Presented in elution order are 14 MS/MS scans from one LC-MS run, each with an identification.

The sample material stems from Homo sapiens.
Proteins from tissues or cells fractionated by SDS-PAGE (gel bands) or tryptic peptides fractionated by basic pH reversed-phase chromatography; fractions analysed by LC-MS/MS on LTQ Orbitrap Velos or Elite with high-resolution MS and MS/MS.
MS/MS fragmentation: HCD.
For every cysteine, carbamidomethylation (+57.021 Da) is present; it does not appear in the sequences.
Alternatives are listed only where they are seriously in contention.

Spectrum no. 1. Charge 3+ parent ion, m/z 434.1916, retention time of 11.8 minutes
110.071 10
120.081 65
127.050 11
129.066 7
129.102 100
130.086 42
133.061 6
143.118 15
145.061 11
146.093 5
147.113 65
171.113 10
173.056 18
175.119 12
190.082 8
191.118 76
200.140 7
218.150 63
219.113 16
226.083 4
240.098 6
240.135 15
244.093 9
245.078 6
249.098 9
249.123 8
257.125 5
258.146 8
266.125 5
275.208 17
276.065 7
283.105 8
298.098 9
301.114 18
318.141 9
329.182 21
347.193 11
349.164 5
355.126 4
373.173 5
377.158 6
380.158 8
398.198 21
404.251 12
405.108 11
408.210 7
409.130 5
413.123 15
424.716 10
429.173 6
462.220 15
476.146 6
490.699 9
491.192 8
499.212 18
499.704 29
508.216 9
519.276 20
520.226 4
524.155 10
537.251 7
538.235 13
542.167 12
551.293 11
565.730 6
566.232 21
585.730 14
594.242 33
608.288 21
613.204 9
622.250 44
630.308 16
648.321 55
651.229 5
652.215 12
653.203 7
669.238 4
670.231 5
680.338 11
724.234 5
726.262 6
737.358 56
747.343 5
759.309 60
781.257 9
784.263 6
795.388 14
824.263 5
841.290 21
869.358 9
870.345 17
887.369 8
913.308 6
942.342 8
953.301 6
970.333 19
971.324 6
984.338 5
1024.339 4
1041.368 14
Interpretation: LGDQQHCDEAK
Est. probability: 0.99
Chemical formula: C51H81N17O21S | Calculated mass: 1299.5514 Da | Explained intensity: 44% | Protein match: Large ribosomal subunit protein uL1 (RPL10A, P62906)
Ion assignments:
ion	m/z
imm(H)	110.071
y1-H2O	129.102
y1-NH3	130.086
a2	143.118
y1	147.113
b2	171.113
y2-H2O	200.140
y2	218.150
a3	258.146
internal GDQ	301.114
y3-H2O	329.182
y3	347.193
y6^2	380.158
internal CDE	405.108
internal HCD	413.123
internal GDQQ	429.173
y4	462.220
internal CDEA	476.146
y8-H2O^2	499.212
y8-NH3^2	499.704
y8^2	508.216
internal HCDE	542.167
y9^2	565.730
y10-NH3^2	585.730
y10^2	594.242
y5	622.250
y6	759.309
y7-H2O	869.358
y7-NH3	870.345
y7	887.369

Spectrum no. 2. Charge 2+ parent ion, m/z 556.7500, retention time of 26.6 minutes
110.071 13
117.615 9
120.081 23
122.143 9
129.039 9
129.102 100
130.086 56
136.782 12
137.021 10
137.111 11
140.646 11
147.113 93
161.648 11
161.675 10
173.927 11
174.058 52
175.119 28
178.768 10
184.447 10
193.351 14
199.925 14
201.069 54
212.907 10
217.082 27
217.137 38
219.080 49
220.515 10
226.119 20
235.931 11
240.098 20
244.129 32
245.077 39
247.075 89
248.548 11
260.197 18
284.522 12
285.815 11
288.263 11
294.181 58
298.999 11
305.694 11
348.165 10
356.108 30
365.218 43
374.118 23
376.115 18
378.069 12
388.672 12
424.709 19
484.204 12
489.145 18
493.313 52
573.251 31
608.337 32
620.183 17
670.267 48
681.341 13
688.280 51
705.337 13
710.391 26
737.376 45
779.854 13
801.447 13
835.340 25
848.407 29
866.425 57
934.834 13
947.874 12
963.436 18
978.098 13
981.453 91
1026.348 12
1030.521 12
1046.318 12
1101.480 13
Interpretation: MDEEDKAFK
Est. probability: 0.99
Chemical formula: C47H73N11O18S | Calculated mass: 1111.4856 Da | Explained intensity: 55% | Protein match: Translation machinery-associated protein 7 (TMA7, Q9Y2S6)
Ion assignments:
ion	m/z
imm(F)	120.081
y1-H2O	129.102
y1-NH3	130.086
y1	147.113
internal DE-CO	217.082
a2	219.080
internal DK	244.129
internal DE	245.077
b2	247.075
y2	294.181
internal DEE-H2O	356.108
y3	365.218
internal DEE	374.118
b3	376.115
y7-H2O^2	424.709
internal DEED	489.145
y4	493.313
y5	608.337
b5	620.183
y6	737.376
y7-H2O	848.407
y7	866.425
y8-H2O	963.436
y8	981.453

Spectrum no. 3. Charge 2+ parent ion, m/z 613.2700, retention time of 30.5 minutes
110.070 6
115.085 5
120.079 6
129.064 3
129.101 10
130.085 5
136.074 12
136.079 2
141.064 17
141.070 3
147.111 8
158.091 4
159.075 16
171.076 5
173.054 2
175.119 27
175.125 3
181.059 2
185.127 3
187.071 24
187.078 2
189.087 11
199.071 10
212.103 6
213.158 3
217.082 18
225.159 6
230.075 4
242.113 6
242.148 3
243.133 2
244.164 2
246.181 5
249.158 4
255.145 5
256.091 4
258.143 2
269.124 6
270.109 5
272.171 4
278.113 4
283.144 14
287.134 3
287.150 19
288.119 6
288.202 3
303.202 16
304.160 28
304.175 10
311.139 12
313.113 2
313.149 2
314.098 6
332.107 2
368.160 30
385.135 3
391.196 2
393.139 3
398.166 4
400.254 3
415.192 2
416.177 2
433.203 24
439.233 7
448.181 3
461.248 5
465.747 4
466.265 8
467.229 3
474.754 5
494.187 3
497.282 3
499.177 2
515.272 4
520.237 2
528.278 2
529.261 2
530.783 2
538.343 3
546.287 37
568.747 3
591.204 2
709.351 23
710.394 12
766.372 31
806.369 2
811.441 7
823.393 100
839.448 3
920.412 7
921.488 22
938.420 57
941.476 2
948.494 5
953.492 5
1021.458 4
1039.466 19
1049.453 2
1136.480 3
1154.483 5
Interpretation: ADTDGGYIEER
Est. probability: 0.99
Chemical formula: C50H76N14O22 | Calculated mass: 1224.5259 Da | Explained intensity: 59% | Protein match: Protein disulfide-isomerase TMX3 (TMX3, Q96JJ7)
Ion assignments:
ion	m/z
imm(Y)	136.074
y1-NH3	158.091
a2	159.075
internal DG	173.054
y1	175.119
b2	187.071
internal DT-CO	189.087
internal DT-H2O	199.071
internal DT	217.082
internal DGG	230.075
internal IE	243.133
b3-H2O	270.109
internal GGY	278.113
y2-NH3	287.134
b3	288.119
y2	304.160
internal DTD-H2O	314.098
internal DTD	332.107
b4-H2O	385.135
internal GGYI	391.196
internal DGGY	393.139
y3-H2O	415.192
y3-NH3	416.177
y3	433.203
b6-H2O	499.177
y9^2	520.237
y4-H2O	528.278
y4-NH3	529.261
y4	546.287
y10-H2O^2	568.747
y5	709.351
y6	766.372
y7-NH3	806.369
y7	823.393
y8-H2O	920.412
y8	938.420
y9-H2O	1021.458
y9	1039.466
y10-H2O	1136.480

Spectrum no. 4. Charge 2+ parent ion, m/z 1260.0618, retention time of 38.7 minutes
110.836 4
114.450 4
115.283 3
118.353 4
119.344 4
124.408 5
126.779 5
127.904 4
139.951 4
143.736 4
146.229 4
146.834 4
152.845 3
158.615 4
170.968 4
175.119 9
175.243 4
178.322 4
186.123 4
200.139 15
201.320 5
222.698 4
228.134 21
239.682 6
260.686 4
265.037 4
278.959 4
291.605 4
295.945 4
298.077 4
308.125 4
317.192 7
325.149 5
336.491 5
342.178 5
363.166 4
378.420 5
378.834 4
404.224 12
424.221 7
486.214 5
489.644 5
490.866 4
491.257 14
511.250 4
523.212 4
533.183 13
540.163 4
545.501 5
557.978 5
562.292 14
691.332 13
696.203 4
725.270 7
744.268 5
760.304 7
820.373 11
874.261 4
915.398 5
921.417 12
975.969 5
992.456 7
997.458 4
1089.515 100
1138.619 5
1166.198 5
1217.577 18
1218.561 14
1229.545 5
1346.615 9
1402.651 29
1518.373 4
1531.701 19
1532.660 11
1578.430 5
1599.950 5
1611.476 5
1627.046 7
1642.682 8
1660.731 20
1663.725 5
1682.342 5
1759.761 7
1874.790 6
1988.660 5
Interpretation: NLNSDTDVEEGQQPATEEASSAAR
Est. probability: 0.99
Chemical formula: C99H159N31O46 | Calculated mass: 2518.1055 Da | Explained intensity: 51% | Protein match: Mediator of DNA damage checkpoint protein 1 (MDC1, Q14676)
Ion assignments:
ion	m/z
y1	175.119
a2	200.139
b2	228.134
y3	317.192
b3-NH3	325.149
b3	342.178
y4	404.224
y5	491.257
y6	562.292
y7	691.332
b7	760.304
y8	820.373
y9	921.417
y10	992.456
y11	1089.515
y12	1217.577
y14	1402.651
y15	1531.701
y16	1660.731

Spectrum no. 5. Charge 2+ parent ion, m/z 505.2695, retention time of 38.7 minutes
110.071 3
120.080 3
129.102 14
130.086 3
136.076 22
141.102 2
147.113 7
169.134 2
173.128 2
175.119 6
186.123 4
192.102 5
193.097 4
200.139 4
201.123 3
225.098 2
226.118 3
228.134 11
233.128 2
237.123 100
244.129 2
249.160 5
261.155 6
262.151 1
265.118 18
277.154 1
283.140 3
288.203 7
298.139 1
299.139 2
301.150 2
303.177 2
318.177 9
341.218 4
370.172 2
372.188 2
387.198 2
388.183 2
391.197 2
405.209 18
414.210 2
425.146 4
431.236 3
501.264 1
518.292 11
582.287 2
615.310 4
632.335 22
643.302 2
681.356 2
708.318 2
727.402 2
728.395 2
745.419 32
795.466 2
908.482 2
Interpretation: TYLNLSGNK
Est. probability: 0.99
Chemical formula: C44H72N12O15 | Calculated mass: 1008.5240 Da | Explained intensity: 81% | Protein match: Acidic leucine-rich nuclear phosphoprotein 32 family member E (ANP32E, Q9BTT0)
Ion assignments:
ion	m/z
y1-H2O	129.102
y1-NH3	130.086
imm(Y)	136.076
y1	147.113
internal LS-CO	173.128
internal LN-CO	200.139
internal LS	201.123
internal LN	228.134
a2	237.123
y2-NH3	244.129
internal YL-CO	249.160
y2	261.155
b2	265.118
internal YL	277.154
y3-NH3	301.150
y3	318.177
internal LNL	341.218
internal NLSG	372.188
y4-H2O	387.198
y4-NH3	388.183
internal YLN	391.197
y4	405.209
y5-NH3	501.264
y5	518.292
y6-NH3	615.310
y6	632.335
y7-H2O	727.402
y7-NH3	728.395
y7	745.419
y8	908.482

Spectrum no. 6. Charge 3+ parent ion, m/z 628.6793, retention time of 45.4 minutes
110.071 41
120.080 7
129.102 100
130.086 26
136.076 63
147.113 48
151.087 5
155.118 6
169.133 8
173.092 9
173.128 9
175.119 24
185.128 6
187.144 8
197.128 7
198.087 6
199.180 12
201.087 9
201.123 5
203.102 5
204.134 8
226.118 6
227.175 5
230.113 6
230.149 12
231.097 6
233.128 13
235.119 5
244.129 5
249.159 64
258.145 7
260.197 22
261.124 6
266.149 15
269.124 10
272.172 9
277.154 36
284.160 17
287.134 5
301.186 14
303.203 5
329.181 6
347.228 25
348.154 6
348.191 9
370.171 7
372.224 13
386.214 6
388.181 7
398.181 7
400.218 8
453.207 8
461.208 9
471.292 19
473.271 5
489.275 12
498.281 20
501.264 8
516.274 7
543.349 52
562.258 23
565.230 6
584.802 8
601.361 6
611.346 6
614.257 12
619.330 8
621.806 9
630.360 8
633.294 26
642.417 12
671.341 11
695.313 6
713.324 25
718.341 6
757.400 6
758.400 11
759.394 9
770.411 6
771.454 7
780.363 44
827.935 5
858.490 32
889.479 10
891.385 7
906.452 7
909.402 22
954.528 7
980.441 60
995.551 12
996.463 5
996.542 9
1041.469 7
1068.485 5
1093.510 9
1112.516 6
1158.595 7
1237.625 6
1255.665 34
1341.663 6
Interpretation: KTAASGIPYHSEVPVSLK
Est. probability: 0.99
Chemical formula: C85H138N22O26 | Calculated mass: 1883.0153 Da | Explained intensity: 50% | Protein match: Spectrin beta chain, non-erythrocytic 1 (SPTBN1, Q01082)
Ion assignments:
ion	m/z
imm(H)	110.071
y1-H2O	129.102
y1-NH3	130.086
imm(Y)	136.076
y1	147.113
internal TAA-H2O	226.118
internal AAS	230.113
b2	230.149
internal TAA	244.129
internal SGI	258.145
y2	260.197
b3-NH3	284.160
internal AASG	287.134
b3	301.186
internal ASGI	329.181
y3	347.228
b4	372.224
internal PYH	398.181
internal HSEV	453.207
y9-H2O^2	489.275
y9^2	498.281
b6	516.274
y5	543.349
b7-H2O	611.346
internal PYHSE	614.257
y11-H2O^2	619.330
b12^2	621.806
y6	642.417
b13^2	671.341
internal PYHSEV	713.324
y7	771.454
y16^2	827.935
y8	858.490
b9	889.479
y9	995.551
y11	1255.665
b13	1341.663

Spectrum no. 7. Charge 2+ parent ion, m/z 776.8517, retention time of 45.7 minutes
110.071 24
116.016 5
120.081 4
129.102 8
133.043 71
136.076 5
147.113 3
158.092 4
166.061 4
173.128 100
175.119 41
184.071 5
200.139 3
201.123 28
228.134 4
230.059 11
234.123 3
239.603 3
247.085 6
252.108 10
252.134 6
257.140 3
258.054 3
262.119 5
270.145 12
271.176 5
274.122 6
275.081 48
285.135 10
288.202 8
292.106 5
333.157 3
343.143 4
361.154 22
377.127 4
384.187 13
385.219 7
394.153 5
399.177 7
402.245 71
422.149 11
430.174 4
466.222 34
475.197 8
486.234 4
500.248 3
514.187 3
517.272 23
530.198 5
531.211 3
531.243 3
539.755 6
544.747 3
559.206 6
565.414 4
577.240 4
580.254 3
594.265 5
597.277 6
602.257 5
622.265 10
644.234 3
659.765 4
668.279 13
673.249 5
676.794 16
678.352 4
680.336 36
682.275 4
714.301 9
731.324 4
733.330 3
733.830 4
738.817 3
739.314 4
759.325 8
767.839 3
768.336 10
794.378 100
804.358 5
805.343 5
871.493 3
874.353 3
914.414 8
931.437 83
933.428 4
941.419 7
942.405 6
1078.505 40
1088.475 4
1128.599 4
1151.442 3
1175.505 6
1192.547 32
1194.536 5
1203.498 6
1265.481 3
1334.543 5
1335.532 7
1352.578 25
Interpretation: SLCNFHNYDNLR
Est. probability: 0.99
Chemical formula: C66H97N21O21S | Calculated mass: 1551.6889 Da | Explained intensity: 81% | Protein match: Glutaminase kidney isoform, mitochondrial (GLS, O94925)
Ion assignments:
ion	m/z
imm(H)	110.071
imm(F)	120.081
imm(C(cam))	133.043
imm(Y)	136.076
y1-NH3	158.092
a2	173.128
y1	175.119
internal NL-CO	200.139
b2	201.123
internal NL	228.134
internal NF-CO	234.123
internal CN-CO	247.085
internal HN	252.108
internal FH-CO	257.140
internal NF	262.119
y2-NH3	271.176
internal LC	274.122
internal CN	275.081
internal FH	285.135
y2	288.202
a3	333.157
b3-H2O	343.143
b3	361.154
y3-NH3	385.219
internal NFH	399.177
y3	402.245
internal CNF	422.149
y7^2	466.222
b4	475.197
y4-NH3	500.248
y4	517.272
internal HNYD	530.198
y8-NH3^2	531.243
y8^2	539.755
internal CNFH	559.206
a5	594.265
b5	622.265
y10-NH3^2	668.279
y10^2	676.794
y5	680.336
a6	731.324
y11^2	733.330
y11^2+i	733.830
b6	759.325
prec-H2O^2	767.839
prec-NH3^2	768.336
y6	794.378
y7-NH3	914.414
y7	931.437
y8	1078.505
y9	1192.547
y10	1352.578

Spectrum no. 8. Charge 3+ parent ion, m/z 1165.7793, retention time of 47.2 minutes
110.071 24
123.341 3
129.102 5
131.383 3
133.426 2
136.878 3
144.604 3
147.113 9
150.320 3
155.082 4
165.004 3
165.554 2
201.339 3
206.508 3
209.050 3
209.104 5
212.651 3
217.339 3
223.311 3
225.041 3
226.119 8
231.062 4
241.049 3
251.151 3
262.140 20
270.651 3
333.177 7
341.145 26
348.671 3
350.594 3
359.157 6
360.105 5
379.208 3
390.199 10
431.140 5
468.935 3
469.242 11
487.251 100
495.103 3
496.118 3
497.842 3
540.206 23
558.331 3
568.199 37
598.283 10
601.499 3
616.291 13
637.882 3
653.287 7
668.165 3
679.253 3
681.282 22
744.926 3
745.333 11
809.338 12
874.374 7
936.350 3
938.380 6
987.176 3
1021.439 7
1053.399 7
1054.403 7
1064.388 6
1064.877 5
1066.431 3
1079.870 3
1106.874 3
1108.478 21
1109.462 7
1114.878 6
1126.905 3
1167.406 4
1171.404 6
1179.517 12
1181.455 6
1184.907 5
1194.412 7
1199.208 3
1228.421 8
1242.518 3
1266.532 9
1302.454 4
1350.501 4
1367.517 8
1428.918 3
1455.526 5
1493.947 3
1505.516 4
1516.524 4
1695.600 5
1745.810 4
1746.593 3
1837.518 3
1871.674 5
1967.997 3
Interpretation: DEAHLQEDQGEEECFHDCSASFEEEPGADK
Est. probability: 0.90
Chemical formula: C142H203N39O61S2 | Calculated mass: 3494.3423 Da | Explained intensity: 50% | Protein match: Tetratricopeptide repeat protein 1 (TTC1, Q99614)
Ion assignments:
ion	m/z
imm(H)	110.071
y1-H2O	129.102
y1	147.113
internal PG	155.082
internal AH	209.104
internal PGA	226.119
internal HL	251.151
y2	262.140
y3	333.177
internal PGAD	341.145
internal HLQ	379.208
y4	390.199
y5-H2O	469.242
y5	487.251
y6-H2O	598.283
y6	616.291
y7	745.333
y8	874.374
b8	938.380
y9	1021.439
b9	1066.431
b18-NH3^2	1106.874
y10	1108.478
y11	1179.517
y12	1266.532
b23-NH3^2	1367.517

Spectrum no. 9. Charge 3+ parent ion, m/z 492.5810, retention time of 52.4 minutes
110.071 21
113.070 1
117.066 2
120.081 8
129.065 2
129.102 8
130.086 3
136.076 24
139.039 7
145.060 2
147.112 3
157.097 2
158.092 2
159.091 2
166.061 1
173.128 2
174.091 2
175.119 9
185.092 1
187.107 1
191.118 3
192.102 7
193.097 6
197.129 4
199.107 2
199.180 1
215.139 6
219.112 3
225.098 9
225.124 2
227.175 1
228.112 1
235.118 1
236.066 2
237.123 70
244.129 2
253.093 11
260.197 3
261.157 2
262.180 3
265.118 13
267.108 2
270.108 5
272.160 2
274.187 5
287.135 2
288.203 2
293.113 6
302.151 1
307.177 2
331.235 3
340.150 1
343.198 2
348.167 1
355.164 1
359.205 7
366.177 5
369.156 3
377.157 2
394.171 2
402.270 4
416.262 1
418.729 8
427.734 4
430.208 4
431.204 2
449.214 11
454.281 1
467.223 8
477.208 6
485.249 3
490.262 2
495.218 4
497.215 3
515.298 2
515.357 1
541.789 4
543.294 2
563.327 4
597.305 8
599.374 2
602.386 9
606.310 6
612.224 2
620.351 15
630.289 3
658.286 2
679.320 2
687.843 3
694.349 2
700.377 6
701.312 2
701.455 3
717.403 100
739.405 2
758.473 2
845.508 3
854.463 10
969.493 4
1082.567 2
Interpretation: TYELDHPGFQIR
Est. probability: 0.99
Chemical formula: C67H98N18O20 | Calculated mass: 1474.7205 Da | Explained intensity: 65% | Protein match: CCR4-NOT transcription complex subunit 1 (CNOT1, A5YKK6)
Ion assignments:
ion	m/z
imm(H)	110.071
imm(F)	120.081
imm(Y)	136.076
y1-NH3	158.092
y1	175.119
internal DH-CO	225.098
internal HP	235.118
a2	237.123
internal DH	253.093
b2	265.118
y2	288.203
internal YE	293.113
internal PGF	302.151
y6^2	359.205
internal LDH	366.177
y3	416.262
y7^2	427.734
internal PGFQ	430.208
y8^2	485.249
internal ELDH	495.218
y9^2	541.789
internal PGFQI	543.294
y4	563.327
y10-H2O^2	597.305
y10^2	606.310
y5	620.351
y11^2	687.843
y6-NH3	700.377
y6	717.403
y7	854.463
y8	969.493
y9	1082.567

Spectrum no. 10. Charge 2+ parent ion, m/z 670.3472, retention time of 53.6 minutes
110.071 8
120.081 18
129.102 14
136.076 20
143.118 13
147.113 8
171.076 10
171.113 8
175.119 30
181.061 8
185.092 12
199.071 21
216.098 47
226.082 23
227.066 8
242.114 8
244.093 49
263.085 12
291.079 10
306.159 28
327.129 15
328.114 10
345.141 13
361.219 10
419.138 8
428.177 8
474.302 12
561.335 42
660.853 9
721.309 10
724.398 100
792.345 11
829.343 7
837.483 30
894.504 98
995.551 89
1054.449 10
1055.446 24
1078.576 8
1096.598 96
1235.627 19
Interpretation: NETTGLYSLSVR
Est. probability: 0.99
Chemical formula: C57H94N16O21 | Calculated mass: 1338.6779 Da | Explained intensity: 73% | Protein match: Dual adapter for phosphotyrosine and 3-phosphotyrosine and 3-phosphoinositide (DAPP1, Q9UN19)
Ion assignments:
ion	m/z
imm(Y)	136.076
internal GL-CO	143.118
internal GL	171.113
y1	175.119
a2	216.098
b2-H2O	226.082
b2-NH3	227.066
b2	244.093
b3-H2O	327.129
b3-NH3	328.114
b3	345.141
y3	361.219
b4-H2O	428.177
y4	474.302
y5	561.335
y6	724.398
y7	837.483
y8	894.504
y9	995.551
y10	1096.598

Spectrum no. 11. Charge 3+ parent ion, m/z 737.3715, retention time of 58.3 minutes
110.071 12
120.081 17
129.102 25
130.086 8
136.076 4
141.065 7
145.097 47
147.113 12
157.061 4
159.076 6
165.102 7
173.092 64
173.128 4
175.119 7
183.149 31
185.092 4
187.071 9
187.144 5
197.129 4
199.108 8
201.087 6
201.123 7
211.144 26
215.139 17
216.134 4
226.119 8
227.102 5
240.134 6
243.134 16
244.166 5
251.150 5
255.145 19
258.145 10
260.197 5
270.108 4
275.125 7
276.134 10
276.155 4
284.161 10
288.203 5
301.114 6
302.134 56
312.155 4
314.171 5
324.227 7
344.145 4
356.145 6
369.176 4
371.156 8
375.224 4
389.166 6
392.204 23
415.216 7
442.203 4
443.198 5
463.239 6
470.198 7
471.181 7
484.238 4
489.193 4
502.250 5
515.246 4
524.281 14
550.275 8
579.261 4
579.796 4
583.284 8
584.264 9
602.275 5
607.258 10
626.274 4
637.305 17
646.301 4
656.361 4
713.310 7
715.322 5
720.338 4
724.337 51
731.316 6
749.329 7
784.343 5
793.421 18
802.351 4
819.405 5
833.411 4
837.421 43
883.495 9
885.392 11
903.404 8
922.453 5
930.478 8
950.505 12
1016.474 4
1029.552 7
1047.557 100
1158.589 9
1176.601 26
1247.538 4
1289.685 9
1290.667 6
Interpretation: TAELSGSSSTLEPIISSSAHHV
Est. probability: 0.99
Chemical formula: C93H152N26O36 | Calculated mass: 2209.0863 Da | Explained intensity: 67% | Protein match: Nuclear pore complex protein Nup153 (NUP153, P49790)
Ion assignments:
ion	m/z
imm(H)	110.071
internal SA-H2O	141.065
a2	145.097
internal SA	159.076
b2	173.092
internal LS-CO	173.128
internal PI-CO	183.149
internal TL-CO	187.144
internal TL-H2O	197.129
internal EP-CO	199.108
internal AE	201.087
internal LS	201.123
internal PI	211.144
internal TL	215.139
internal EP	227.102
internal LSG-H2O	240.134
internal EL	243.134
y2	255.145
internal LSG	258.145
internal HH	275.125
b3	302.134
internal AEL	314.171
internal PII	324.227
y3	392.204
b4	415.216
y4	463.239
b5-H2O	484.238
b5	502.250
y10^2	524.281
y5	550.275
y11-H2O^2	579.796
y6	637.305
b7	646.301
b8-H2O	715.322
y7	724.337
b9-H2O	802.351
y8-H2O	819.405
y8	837.421
b10-H2O	903.404
y9	950.505
y10-H2O	1029.552
y10	1047.557
y11-H2O	1158.589
y11	1176.601
y12	1289.685

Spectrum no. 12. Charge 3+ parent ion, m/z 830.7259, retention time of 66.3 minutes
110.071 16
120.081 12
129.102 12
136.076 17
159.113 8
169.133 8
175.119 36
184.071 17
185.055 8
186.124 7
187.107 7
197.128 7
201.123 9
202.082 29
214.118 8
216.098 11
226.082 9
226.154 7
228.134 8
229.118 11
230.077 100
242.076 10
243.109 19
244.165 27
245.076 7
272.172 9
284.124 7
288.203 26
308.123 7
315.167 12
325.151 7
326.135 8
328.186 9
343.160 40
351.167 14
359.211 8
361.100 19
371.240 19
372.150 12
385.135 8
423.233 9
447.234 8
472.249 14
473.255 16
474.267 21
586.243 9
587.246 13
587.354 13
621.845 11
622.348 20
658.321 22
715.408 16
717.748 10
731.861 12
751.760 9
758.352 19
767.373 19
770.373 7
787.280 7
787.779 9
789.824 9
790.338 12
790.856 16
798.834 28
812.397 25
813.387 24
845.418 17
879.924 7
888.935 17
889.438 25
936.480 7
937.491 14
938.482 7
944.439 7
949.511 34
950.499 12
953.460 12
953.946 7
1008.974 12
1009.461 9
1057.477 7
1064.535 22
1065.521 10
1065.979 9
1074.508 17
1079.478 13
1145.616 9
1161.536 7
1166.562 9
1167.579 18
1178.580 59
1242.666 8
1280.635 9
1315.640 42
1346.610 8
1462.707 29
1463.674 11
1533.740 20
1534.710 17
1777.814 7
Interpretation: NDINQESGVAFHNDSFQLGELR
Est. probability: 0.99
Chemical formula: C106H160N32O38 | Calculated mass: 2489.1571 Da | Explained intensity: 50% | Protein match: Intermembrane lipid transfer protein VPS13C (VPS13C, Q709C8)
Ion assignments:
ion	m/z
imm(H)	110.071
imm(F)	120.081
y1	175.119
internal DI-CO	201.123
a2	202.082
internal IN	228.134
internal DI	229.118
b2	230.077
internal NQ	243.109
y2	288.203
a3	315.167
b3-H2O	325.151
b3-NH3	326.135
b3	343.160
internal NQE	372.150
y7-NH3^2	423.233
y4	474.267
y5	587.354
y11^2	658.321
y6	715.408
y12^2	731.861
y13^2	767.373
y15^2	845.418
y16-H2O^2	879.924
y16^2	888.935
y16^2+i	889.438
y8	949.511
y17^2	953.460
y9	1064.535
y19^2	1074.508
y10	1178.580
y11	1315.640
y12	1462.707
y13	1533.740

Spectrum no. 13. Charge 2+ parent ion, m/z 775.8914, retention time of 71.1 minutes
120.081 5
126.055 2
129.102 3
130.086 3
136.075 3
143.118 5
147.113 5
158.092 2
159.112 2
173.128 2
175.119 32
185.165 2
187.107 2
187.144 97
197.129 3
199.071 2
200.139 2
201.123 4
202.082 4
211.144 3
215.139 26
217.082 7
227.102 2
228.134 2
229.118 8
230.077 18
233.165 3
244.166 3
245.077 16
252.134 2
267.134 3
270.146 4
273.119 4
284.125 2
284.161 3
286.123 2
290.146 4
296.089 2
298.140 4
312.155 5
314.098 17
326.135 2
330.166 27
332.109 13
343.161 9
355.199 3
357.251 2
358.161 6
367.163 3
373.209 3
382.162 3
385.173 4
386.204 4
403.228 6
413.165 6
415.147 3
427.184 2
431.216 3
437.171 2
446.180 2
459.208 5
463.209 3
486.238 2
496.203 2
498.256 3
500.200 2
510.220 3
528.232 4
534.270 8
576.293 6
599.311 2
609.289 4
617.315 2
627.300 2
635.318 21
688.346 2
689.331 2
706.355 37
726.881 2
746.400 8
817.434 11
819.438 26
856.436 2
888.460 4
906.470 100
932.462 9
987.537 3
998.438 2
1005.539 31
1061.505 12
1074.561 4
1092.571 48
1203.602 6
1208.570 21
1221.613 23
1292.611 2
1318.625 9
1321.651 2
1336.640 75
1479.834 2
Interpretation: TLDESVSLATMIDR
Est. probability: 0.99
Chemical formula: C64H111N17O25S | Calculated mass: 1549.7658 Da | Explained intensity: 75% | Protein match: NIF3-like protein 1 (NIF3L1, Q9GZT8)
Ion assignments:
ion	m/z
y1-NH3	158.092
internal SV-CO	159.112
internal SL-CO	173.128
y1	175.119
internal SV	187.107
a2	187.144
b2-H2O	197.129
internal ES-H2O	199.071
internal SL	201.123
b2	215.139
internal ES	217.082
internal LD	229.118
internal DE	245.077
y2-NH3	273.119
y2	290.146
b3-H2O	312.155
internal DES-H2O	314.098
b3	330.166
internal DES	332.109
internal LDE	358.161
internal SLAT	373.209
y3-NH3	386.204
y3	403.228
a4	431.216
b4	459.208
b5-H2O	528.232
y4	534.270
b6-H2O	627.300
y5	635.318
y6-H2O	688.346
y6-NH3	689.331
y6	706.355
y7	819.438
y8-H2O	888.460
y8	906.470
y9-H2O	987.537
y9	1005.539
y10-H2O	1074.561
y10	1092.571
y11-H2O	1203.602
y11	1221.613
y12-H2O	1318.625
y12	1336.640
Another precursor seems to contribute: NDIFEDAGILCQR/2 at m/z 775.86, with b2 230.077, b3 343.161, y3 463.209, y4 576.293, y6 746.400, y7 817.434, y8 932.462, y9 1061.505, y10 1208.570, y11 1321.651

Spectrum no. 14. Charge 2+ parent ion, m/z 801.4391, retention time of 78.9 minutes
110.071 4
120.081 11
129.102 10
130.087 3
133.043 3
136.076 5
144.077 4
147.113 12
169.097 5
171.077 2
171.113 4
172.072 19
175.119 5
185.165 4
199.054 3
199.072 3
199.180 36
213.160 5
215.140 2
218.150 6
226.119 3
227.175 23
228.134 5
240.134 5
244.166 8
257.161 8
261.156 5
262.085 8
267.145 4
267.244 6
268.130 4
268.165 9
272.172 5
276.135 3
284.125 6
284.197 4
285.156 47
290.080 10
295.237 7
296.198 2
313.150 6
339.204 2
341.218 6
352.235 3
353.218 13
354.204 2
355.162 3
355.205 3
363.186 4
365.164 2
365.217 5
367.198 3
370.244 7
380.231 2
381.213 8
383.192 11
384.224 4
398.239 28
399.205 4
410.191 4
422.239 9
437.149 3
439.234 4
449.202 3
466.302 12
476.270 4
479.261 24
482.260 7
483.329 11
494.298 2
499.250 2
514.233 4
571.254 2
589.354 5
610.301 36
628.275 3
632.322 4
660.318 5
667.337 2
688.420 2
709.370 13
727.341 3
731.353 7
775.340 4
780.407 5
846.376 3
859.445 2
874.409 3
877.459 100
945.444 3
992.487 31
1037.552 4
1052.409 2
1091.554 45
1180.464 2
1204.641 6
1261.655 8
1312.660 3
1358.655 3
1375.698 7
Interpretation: LLNGIVDPAVMGGFAK
Est. probability: 0.99
Chemical formula: C73H120N18O20S | Calculated mass: 1600.8647 Da | Explained intensity: 69% | Protein match: Dedicator of cytokinesis protein 2 (DOCK2, Q92608)
Ion assignments:
ion	m/z
imm(F)	120.081
y1-H2O	129.102
y1-NH3	130.087
internal NG-CO	144.077
y1	147.113
internal PA	169.097
internal GI	171.113
internal NG	172.072
internal IV-CO	185.165
a2	199.180
internal IV	213.160
y2	218.150
b2	227.175
internal LN	228.134
internal PAV	268.165
internal GFA	276.135
internal DPA	284.125
internal LNG	285.156
b3	341.218
y3	365.217
a4	370.244
b4-H2O	380.231
b4-NH3	381.213
internal VDPA	383.192
internal NGIV	384.224
b4	398.239
internal PAVM	399.205
y4	422.239
y9^2	439.234
y5	479.261
b5-NH3	494.298
y6	610.301
y7	709.370
y8	780.407
y9	877.459
y10	992.487
y11	1091.554
y12	1204.641
y13	1261.655
y14	1375.698